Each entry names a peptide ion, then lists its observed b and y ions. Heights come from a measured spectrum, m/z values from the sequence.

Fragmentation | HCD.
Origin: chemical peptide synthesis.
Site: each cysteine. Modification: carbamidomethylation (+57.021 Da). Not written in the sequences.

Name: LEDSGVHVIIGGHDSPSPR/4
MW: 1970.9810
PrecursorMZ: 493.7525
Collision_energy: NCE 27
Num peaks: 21
243.134 18 b2
358.161 2 b3
369.674 2 b7 2+
398.191 3 y7 2+
426.702 1 y8 2+
455.212 4 y9 2+
456.257 7 y4
457.909 7 y13 3+
509.939 5 y15 3+
511.754 6 y10 2+
538.950 20 y16 3+
543.289 9 y5
568.296 10 y11 2+
577.292 100 y17 3+
617.831 8 y12 2+
620.306 50 y18 3+
658.315 8 y6
686.360 8 y13 2+
764.405 1 y15 2+
807.921 1 y16 2+
909.417 2 y9

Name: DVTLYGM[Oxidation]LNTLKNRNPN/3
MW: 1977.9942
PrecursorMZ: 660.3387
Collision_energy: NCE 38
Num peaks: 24
133.061 22 y1
215.103 100 b2
230.114 61 y2
316.150 70 b3
344.156 8 y3
371.701 3 y6 2+
429.234 7 b4
478.767 6 y8 2+
500.258 21 y4
535.789 10 y9 2+
592.331 24 y10 2+
614.300 56 y5
665.848 7 y11 2+
694.359 30 y12 2+
742.395 56 y6
775.891 35 y13 2+
832.433 7 y14 2+
855.480 37 y7
875.451 3 b15 2+
882.957 4 y15 2+
956.527 35 y8
1070.570 44 y9
1183.654 15 y10
1387.711 3 y12

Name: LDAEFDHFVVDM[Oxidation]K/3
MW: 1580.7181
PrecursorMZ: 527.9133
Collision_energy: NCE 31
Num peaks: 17
147.113 21 y1
229.118 75 b2
294.148 100 y2
300.155 10 b3
409.175 24 y3
446.223 14 y7 2+
503.737 8 y8 2+
508.244 22 y4
577.271 30 y9 2+
607.312 19 y5
641.792 23 y10 2+
677.311 88 y11 2+
734.824 93 y12 2+
754.380 20 y6
891.439 12 y7
1006.466 8 y8
1153.535 7 y9

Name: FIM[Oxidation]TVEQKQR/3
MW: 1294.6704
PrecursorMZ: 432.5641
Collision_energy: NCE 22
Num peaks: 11
261.160 11 b2
280.169 3 y4 2+
303.178 2 y2
394.225 2 y6 2+
408.195 2 b3
431.272 1 y3
444.749 13 y7 2+
518.266 100 y8 2+
559.331 2 y4
574.808 18 y9 2+
688.374 2 y5

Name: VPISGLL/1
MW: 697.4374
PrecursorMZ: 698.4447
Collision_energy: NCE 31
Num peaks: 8
197.128 100 b2
245.186 10 y2
310.213 32 b3
389.239 10 y4
397.245 41 b4
454.266 41 b5
567.350 41 b6
599.376 80 y6

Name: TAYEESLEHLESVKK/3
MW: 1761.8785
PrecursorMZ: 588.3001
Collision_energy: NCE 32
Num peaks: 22
147.113 17 y1
173.092 49 b2
275.208 16 y2
336.155 4 b3
374.276 2 y3
420.751 5 y7 2+
461.308 11 y4
465.198 2 b4
485.272 3 y8 2+
541.814 5 y9 2+
585.330 25 y10 2+
590.351 10 y5
649.851 48 y11 2+
703.435 15 y6
714.372 52 y12 2+
795.904 100 y13 2+
831.423 16 y14 2+
840.494 21 y7
969.536 16 y8
1082.620 7 y9
1169.652 10 y10
1427.738 1 y12